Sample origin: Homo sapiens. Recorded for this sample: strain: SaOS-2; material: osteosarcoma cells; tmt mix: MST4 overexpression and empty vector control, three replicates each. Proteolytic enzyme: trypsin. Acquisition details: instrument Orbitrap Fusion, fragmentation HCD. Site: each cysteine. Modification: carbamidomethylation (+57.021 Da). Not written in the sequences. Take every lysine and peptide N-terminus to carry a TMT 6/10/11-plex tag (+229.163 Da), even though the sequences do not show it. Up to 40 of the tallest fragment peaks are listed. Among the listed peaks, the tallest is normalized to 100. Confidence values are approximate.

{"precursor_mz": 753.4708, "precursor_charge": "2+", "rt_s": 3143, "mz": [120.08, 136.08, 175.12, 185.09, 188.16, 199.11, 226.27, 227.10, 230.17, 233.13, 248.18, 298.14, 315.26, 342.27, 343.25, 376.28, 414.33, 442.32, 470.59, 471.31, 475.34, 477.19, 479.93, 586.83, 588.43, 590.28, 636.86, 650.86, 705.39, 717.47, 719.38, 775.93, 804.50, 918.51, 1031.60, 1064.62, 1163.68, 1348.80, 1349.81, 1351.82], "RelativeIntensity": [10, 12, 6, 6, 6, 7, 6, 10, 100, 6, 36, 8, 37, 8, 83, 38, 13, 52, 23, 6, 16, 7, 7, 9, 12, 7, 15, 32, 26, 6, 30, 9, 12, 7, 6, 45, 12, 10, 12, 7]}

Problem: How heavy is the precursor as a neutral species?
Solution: M = (m/z − 1.00728) × 2 = 1504.927 Da.

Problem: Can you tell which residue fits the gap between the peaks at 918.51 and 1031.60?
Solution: The separation is 113.09, consistent with leucine or isoleucine (L/I) at residue mass 113.08.

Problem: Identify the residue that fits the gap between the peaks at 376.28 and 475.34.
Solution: Gap: 99.06 | Match: valine (V) | Residue mass: 99.07

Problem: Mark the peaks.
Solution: 376.28 -> y1 +K, 475.34 -> y2 +V, 588.43 -> y3 +L, 717.47 -> y4 +E, 804.50 -> y5 +S, 1064.62 -> y7 +PY, 1163.68 -> y8 +V, 343.25 -> b1 +I, 442.32 -> b2 +V, 918.51 -> b6, 1031.60 -> b7 +L, 315.26 -> a1, 414.33 -> a2, 477.19 -> PYSE internal, 590.28 -> PYSEL internal, 136.08 -> Imm-Y, 230.17 -> intact tag

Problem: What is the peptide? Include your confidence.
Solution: IVPYSELVK, probability 99%

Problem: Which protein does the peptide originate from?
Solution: Microtubule-actin cross-linking factor 1, isoforms 1/2/3/4/5 (MACF1, Q9UPN3), residues 2631 to 2639.

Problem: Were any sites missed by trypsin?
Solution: None were missed.

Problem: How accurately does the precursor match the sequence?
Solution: With a calculated m/z of 753.4708, the error comes to 0.0 ppm.

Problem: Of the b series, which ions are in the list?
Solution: b1, b2, b6 and b7.